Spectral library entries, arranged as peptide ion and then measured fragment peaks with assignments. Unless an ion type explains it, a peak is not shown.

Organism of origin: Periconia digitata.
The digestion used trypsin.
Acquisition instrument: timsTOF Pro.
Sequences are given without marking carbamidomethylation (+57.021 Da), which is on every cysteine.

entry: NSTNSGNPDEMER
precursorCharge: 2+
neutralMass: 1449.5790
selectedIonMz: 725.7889
mz: [202.078, 504.203, 564.234, 625.249, 660.253, 668.773, 675.262, 716.785, 758.316, 776.316, 870.319, 873.319, 890.366, 947.378, 1017.399, 1034.417, 1131.431, 1148.450, 1232.472, 1249.511, 1450.573]
h: [0.01, 0.06, 0.03, 0.08, 0.01, 0.02, 0.03, 0.05, 0.02, 0.39, 0.01, 0.01, 0.03, 0.12, 0.01, 0.11, 0.03, 0.17, 0.09, 0.03, 1.00]
assignment: ["b2", "b5", "y4", "y11²⁺", "y12-NH3²⁺", "y12²⁺", "b7", "parent-H2O²⁺", "y6-H2O", "y6", "b9-NH3", "y7-NH3", "y7", "y8", "y9-NH3", "y9", "y10-NH3", "y10", "y11-NH3", "y11", "parent"]
Estimated confidence: 99%

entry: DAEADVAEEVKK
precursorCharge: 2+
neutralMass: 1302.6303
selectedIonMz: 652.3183
mz: [316.110, 374.282, 387.147, 502.174, 559.278, 583.229, 601.237, 632.353, 703.393, 802.462, 917.488, 930.367, 988.523, 1029.440, 1099.558, 1117.571, 1188.606, 1303.627]
h: [0.03, 0.01, 0.03, 0.04, 0.02, 0.01, 0.02, 0.04, 0.19, 0.13, 0.22, 0.02, 0.26, 0.01, 0.06, 0.07, 0.09, 1.00]
assignment: ["b3", "y3", "b4", "b5", "y10²⁺", "b6-H2O", "b6", "y5", "y6", "y7", "y8", "b9", "y9", "b10", "y10-H2O", "y10", "y11", "parent"]
Estimated confidence: 99%

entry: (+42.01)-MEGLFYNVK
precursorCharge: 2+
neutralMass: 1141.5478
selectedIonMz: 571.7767
mz: [300.153, 303.096, 343.191, 360.117, 360.222, 377.178, 473.202, 481.240, 523.286, 538.263, 620.270, 670.352, 783.432, 840.457, 879.349, 951.501, 952.475, 969.501]
h: [0.03, 0.03, 0.02, 0.24, 0.08, 0.05, 0.03, 0.03, 0.36, 0.02, 0.02, 1.00, 0.24, 0.96, 0.02, 0.18, 0.02, 0.55]
assignment: ["EGL internal", "b2", "y3-NH3", "b3", "y3", "YNV internal", "b4", "GLFY internal", "y4", "LFYN internal", "b5", "y5", "y6", "y7", "b7-H2O", "y8-H2O", "y8-NH3", "y8"]
Estimated confidence: 99%

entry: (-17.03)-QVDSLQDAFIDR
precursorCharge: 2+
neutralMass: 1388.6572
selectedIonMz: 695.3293
mz: [326.130, 395.154, 403.225, 413.161, 480.243, 498.249, 508.235, 526.246, 550.295, 621.329, 686.808, 736.356, 769.329, 840.365, 847.387, 864.419]
h: [0.06, 0.04, 0.20, 0.33, 0.16, 0.07, 0.30, 0.14, 0.42, 0.09, 0.06, 0.83, 0.12, 0.16, 0.19, 1.00]
assignment: ["b3", "b4-H2O", "y3", "b4", "y8-H2O²⁺", "a5", "b5-H2O", "b5", "y4", "y5", "parent-NH3²⁺", "y6", "b7", "b8", "y7-NH3", "y7"]
Estimated confidence: 99%

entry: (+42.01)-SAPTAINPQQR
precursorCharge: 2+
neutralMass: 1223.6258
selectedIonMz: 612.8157
mz: [381.173, 452.214, 470.223, 497.266, 511.252, 528.282, 548.293, 565.291, 583.310, 625.302, 642.324, 755.407, 809.425, 826.445, 909.475, 927.494, 1007.531, 1024.544, 1077.564]
h: [0.05, 0.10, 0.05, 0.04, 0.01, 0.36, 0.07, 0.02, 0.07, 0.02, 0.59, 0.47, 0.02, 0.41, 0.07, 0.44, 0.01, 1.00, 0.04]
assignment: ["b4-H2O", "b5-H2O", "b5", "PTAIN internal", "y4-NH3", "y4", "y10²⁺", "b6-H2O", "b6", "y5-NH3", "y5", "y6", "y7-NH3", "y7", "y8-H2O", "y8", "y9-NH3", "y9", "y10-H2O"]
Estimated confidence: 99%

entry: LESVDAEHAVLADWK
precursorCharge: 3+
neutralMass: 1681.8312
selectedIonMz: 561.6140
mz: [215.136, 316.161, 330.164, 333.190, 448.212, 519.256, 570.288, 597.278, 619.297, 731.405, 802.445, 921.497, 939.507, 1068.534, 1237.575, 1254.608, 1440.704, 1551.738, 1569.752]
h: [0.03, 0.02, 0.04, 0.11, 0.04, 0.04, 0.04, 0.02, 0.02, 0.04, 0.09, 0.02, 0.11, 0.03, 0.03, 0.29, 1.00, 0.14, 0.36]
assignment: ["a2", "y2-NH3", "b3", "y2", "y3", "y4", "y10²⁺", "b6-H2O", "y11-NH3²⁺", "y6", "y7", "y8-H2O", "y8", "y9", "y11-NH3", "y11", "y13", "y14-H2O", "y14"]
Estimated confidence: 99%